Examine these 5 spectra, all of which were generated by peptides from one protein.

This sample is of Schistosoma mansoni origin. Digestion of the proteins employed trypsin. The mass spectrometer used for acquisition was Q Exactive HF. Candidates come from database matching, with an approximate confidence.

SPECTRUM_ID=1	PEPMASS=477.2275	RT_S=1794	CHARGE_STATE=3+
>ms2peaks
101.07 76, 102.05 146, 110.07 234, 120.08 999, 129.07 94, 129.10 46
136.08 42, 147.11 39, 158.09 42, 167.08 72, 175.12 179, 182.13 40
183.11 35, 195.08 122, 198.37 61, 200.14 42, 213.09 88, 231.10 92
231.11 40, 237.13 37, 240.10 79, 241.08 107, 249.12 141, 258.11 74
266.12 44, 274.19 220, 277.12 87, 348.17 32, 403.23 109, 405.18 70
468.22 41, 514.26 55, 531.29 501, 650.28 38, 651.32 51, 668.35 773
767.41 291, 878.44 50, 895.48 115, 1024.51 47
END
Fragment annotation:
175.12: y1
274.19: y2
403.23: y3
531.29: y4
668.35: y5
767.41: y6
895.48: y7
1024.51: y8
158.09: y1-NH3
514.26: y4-NH3
651.32: y5-NH3
878.44: y7-NH3
241.08: b2-H2O
102.05: a1
231.10: a2
237.13: internal-VH
240.10: internal-EQ-H2O
249.12: internal-EF-CO
258.11: internal-EQ
266.12: internal-HQ
277.12: internal-EF
405.18: internal-FEQ
101.07: imm Q
110.07: imm H
120.08: imm F
Leading candidate: EEFEQVHQEVR (almost certain)

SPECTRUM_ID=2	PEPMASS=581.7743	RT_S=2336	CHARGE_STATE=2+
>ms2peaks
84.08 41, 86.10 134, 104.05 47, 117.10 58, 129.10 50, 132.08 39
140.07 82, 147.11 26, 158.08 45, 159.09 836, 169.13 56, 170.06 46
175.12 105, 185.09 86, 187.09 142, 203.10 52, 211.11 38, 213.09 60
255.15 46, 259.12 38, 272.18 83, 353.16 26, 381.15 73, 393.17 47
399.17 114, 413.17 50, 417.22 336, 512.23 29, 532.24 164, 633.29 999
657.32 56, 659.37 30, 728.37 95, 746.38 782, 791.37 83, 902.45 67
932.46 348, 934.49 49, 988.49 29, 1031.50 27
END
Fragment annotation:
175.12: y1
417.22: y3
532.24: y4
633.29: y5
746.38: y6
932.46: y7
728.37: y6-H2O
213.09: b2-H2O
399.17: b3-H2O
203.10: a2
86.10: imm L/I
159.09: imm W
Leading candidate: ETWLTDNQR (almost certain)

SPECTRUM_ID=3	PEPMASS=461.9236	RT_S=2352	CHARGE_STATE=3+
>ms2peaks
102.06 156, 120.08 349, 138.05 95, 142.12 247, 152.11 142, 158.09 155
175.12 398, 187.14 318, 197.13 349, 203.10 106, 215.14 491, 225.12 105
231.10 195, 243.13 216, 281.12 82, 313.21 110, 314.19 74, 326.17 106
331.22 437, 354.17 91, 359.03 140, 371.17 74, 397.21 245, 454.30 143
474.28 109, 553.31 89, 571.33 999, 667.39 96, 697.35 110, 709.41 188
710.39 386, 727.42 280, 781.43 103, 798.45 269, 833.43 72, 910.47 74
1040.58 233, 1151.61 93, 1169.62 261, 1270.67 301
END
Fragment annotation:
175.12: y1
331.22: y2
727.42: y6
798.45: y7
1040.58: y9
1169.62: y10
1270.67: y11
215.14: b2
158.09: y1-NH3
313.21: y2-H2O
314.19: y2-NH3
709.41: y6-H2O
710.39: y6-NH3
781.43: y7-NH3
910.47: y8-NH3
1151.61: y10-H2O
197.13: b2-H2O
326.17: b3-H2O
187.14: a2
203.10: internal-TE-CO
225.12: internal-EL-H2O
231.10: internal-TE
243.13: internal-EL
397.21: internal-PLAD
553.31: internal-PLADR
102.06: imm E
Leading candidate: LTELEAPLADRR (almost certain)

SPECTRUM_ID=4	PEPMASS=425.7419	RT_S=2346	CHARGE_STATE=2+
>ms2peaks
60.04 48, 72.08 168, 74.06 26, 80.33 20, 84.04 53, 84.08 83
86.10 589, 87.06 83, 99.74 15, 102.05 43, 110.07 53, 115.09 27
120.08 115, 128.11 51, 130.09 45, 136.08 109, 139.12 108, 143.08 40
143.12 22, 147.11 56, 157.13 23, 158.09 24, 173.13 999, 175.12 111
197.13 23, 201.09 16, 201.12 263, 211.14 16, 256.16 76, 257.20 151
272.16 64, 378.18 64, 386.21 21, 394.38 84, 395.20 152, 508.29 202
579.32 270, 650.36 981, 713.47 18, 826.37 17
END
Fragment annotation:
175.12: y1
395.20: y3
508.29: y4
579.32: y5
650.36: y6
201.12: b2
272.16: b3
158.09: y1-NH3
378.18: y3-NH3
60.04: a1
173.13: a2
115.09: internal-AA-CO
143.08: internal-AA
256.16: internal-IAA
86.10: imm L/I
136.08: imm Y
Leading candidate: SIAALYGR (almost certain)

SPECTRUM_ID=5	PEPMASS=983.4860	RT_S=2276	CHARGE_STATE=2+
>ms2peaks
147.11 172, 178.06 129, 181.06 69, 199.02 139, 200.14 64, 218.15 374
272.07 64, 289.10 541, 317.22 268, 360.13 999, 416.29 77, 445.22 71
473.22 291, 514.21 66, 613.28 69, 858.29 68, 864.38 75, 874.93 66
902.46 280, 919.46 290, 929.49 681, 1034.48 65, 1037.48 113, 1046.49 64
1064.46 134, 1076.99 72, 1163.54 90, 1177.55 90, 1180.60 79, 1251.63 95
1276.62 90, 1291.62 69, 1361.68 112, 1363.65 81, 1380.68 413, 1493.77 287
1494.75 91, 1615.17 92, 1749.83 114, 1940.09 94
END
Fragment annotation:
147.11: y1
218.15: y2
317.22: y3
416.29: y4
929.49: y9
1180.60: y11
1251.63: y12
1380.68: y13
1493.77: y14
289.10: b2
360.13: b3
473.22: b4
1037.48: b9
874.93: b16++
200.14: y2-H2O
1363.65: y13-NH3
272.07: b2-NH3
445.22: a4
514.21: internal-PESEA
613.28: internal-PESEAV
Leading candidate: C(cam)QALLEANHPESEAVVAK (almost certain)

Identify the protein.
Spectrin beta chain (A0A3Q0KNV9).